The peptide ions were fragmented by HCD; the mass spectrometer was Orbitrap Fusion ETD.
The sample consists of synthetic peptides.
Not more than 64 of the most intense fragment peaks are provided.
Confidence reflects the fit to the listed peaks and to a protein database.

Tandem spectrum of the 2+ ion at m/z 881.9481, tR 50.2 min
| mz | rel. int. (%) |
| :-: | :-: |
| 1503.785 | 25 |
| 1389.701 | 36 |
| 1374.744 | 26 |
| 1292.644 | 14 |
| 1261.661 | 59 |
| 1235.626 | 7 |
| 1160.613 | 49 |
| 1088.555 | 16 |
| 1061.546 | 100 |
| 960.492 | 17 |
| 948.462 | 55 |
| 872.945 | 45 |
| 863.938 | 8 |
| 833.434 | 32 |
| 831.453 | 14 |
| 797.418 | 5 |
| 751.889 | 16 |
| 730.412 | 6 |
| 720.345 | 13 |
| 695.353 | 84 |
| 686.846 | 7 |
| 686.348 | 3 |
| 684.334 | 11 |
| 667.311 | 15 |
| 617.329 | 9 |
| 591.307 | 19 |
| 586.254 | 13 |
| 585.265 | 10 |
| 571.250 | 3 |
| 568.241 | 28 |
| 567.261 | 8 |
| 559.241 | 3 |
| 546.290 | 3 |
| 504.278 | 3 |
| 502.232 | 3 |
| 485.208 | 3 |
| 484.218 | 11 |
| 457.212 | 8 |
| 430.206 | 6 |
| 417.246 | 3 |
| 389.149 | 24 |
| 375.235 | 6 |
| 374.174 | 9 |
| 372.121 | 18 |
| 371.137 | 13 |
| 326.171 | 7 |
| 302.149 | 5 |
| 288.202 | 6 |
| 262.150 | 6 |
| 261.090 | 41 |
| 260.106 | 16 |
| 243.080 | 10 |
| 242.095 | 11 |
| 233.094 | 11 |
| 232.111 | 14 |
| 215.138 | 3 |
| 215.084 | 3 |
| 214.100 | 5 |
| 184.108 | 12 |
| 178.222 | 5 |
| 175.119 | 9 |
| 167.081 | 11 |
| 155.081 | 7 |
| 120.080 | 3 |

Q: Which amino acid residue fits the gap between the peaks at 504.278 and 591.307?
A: A difference of 87.029 is observed; it matches serine (S), residue mass 87.032.

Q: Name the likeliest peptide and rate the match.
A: QMELTVIDLESEISR
Confidence in the match: 99%

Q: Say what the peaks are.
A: 175.119 y1; 262.150 y2; 375.235 y3; 504.278 y4; 591.307 y5; 720.345 y6; 833.434 y7; 948.462 y8; 1061.546 y9; 1160.613 y10; 1261.661 y11; 1374.744 y12; 1503.785 y13; 260.106 b2; 389.149 b3; 502.232 b4; 242.095 b2-H2O; 243.080 b2-NH3; 371.137 b3-H2O; 372.121 b3-NH3; 484.218 b4-H2O; 485.208 b4-NH3; 585.265 b5-H2O; 586.254 b5-NH3; 684.334 b6-H2O; 797.418 b7-H2O; 232.111 a2; 872.945 p-H2O++; 215.138 int(LT); 233.094 int(ME-CO); 261.090 int(ME); 374.174 int(MEL)

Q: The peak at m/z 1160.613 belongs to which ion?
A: You are looking at y10 at m/z 1160.613, which corresponds to the last 10 residues (VIDLESEISR), charge 1+.

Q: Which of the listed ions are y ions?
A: y1, y2, y3, y4, y5, y6, y7, y8, y9, y10, y11, y12 and y13.